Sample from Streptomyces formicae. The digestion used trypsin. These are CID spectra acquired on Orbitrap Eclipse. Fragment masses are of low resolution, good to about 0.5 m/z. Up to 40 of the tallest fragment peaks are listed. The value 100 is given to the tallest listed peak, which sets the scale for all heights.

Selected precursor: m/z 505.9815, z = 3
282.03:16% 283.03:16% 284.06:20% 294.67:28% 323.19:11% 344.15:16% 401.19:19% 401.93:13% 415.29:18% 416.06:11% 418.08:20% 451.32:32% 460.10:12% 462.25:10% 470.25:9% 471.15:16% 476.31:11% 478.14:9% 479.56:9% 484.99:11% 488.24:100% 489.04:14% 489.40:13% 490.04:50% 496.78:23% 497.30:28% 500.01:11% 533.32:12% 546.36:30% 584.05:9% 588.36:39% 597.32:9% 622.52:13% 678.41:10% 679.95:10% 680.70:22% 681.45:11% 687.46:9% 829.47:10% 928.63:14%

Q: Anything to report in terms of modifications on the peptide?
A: Yes. What should be reported: a TMTpro tag on the N-terminus and a TMTpro tag on K7.

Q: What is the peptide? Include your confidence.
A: (tmtpro)-LQPWVHK(tmtpro) (99%)

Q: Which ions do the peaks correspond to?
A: 294.67 (y(2) 2+) | 415.29 (b(4) 2+) | 451.32 (y(1)) | 500.01 (parent-H2O 3+) | 533.32 (b(6) 2+) | 546.36 (b(2)) | 588.36 (y(2)) | 687.46 (y(3)) | 829.47 (b(4)) | 928.63 (b(5))

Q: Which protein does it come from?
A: Dihydrolipoamide acetyltransferase component of pyruvate dehydrogenase complex (J4032_00505, A0ABY3WCD5), residues 422 to 428; the same sequence is also encoded elsewhere (other genes: 1).

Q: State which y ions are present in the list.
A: y1, y2 and y3.